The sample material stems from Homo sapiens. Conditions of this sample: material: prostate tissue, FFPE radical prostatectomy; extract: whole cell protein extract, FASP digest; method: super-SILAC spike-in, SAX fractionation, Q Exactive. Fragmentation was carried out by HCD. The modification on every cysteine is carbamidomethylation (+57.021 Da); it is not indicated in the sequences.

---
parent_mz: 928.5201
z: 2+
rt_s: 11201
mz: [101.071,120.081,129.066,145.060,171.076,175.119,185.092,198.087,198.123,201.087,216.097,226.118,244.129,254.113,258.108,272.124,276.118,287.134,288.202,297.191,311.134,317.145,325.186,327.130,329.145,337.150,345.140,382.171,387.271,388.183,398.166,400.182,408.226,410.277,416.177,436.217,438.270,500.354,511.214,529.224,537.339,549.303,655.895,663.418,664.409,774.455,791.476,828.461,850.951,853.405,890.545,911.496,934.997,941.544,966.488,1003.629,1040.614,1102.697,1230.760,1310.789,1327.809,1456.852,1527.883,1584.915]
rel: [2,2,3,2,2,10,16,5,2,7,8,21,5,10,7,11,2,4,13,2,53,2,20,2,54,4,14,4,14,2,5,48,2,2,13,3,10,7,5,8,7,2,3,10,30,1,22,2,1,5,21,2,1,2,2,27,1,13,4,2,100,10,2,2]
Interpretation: (ac)-AASGAEPQVLVQYLVLR [0.99]
PTMs: acetylation on the N-terminus
Chemical formula: C84H138N22O25
Theoretical neutral mass: 1855.0203 Da
Explained intensity: 92%
Protein's organism: Homo sapiens
Neutral mass: 1855.026 Da
Fragment assignments:
immonium Q	101.071
internal GA	129.066
internal SG	145.060
y1+	175.119
b2+	185.092
internal ASG-H2O	198.087
internal PQ-CO	198.123
internal AE	201.087
internal ASG	216.097
internal PQ	226.118
a3+	244.129
b3-H2O+	254.113
internal GAE	258.108
b3+	272.124
internal ASGA	287.134
y2+	288.202
b4-H2O+	311.134
internal PQV	325.186
b4+	329.145
internal SGAE	345.140
b5-H2O+	382.171
y3+	387.271
b5+	400.182
internal PQVL	438.270
y4+	500.354
b6-H2O+	511.214
b6+	529.224
internal PQVLV	537.339
y11-NH3++	655.895
y5+	663.418
y11++	664.409
y6-NH3+	774.455
y6+	791.476
b9+	853.405
y7+	890.545
b10+	966.488
y8+	1003.629
y9+	1102.697
y10+	1230.760
y11-NH3+	1310.789
y11+	1327.809
y12+	1456.852
y13+	1527.883
y14+	1584.915